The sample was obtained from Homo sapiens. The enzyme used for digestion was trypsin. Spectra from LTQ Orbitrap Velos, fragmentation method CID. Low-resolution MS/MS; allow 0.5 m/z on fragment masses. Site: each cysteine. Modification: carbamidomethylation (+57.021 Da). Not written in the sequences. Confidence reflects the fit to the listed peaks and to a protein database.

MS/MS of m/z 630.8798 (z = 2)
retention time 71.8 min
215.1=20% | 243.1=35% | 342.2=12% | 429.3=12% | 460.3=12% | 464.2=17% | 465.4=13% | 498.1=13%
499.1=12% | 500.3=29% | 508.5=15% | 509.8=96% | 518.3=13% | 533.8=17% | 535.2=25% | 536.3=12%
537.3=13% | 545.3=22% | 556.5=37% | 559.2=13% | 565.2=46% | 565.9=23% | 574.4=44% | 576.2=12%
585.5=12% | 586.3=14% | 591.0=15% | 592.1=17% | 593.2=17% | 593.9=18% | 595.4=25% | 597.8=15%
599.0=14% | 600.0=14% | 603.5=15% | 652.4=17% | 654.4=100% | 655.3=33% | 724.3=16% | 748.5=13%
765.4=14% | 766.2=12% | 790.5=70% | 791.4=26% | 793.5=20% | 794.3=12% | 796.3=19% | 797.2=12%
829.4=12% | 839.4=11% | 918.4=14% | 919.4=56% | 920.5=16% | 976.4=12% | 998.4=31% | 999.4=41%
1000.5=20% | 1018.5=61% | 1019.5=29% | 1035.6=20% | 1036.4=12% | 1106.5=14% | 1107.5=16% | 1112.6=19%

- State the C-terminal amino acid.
  Lysine, symbol K.

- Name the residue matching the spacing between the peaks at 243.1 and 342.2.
  The distance between the peaks is 99.1, which fits the residue mass of valine (V), 99.1.

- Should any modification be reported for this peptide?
  Yes, it has a heavy SILAC label on K5 and a heavy SILAC label on K11.

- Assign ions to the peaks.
  y6	654.4
y7 +K[Label:13C(6)15N(2)]	790.5
y8 +E	919.4
y8²⁺	460.3
y9 +V	1018.5
y9²⁺	509.8
y10²⁺ +E	574.4
b2 +IE	243.1
b3 +V	342.2
b9	1035.6
a2	215.1
y6 iso1	655.3
y7 iso1	791.4
y8 iso1	920.5
y9 iso1	1019.5
b9 iso1	1036.4

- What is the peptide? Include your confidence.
  IEVEK[Label:13C(6)15N(2)]PFAIAK[Label:13C(6)15N(2)] - 0.99

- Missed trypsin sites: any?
  The peptide contains none.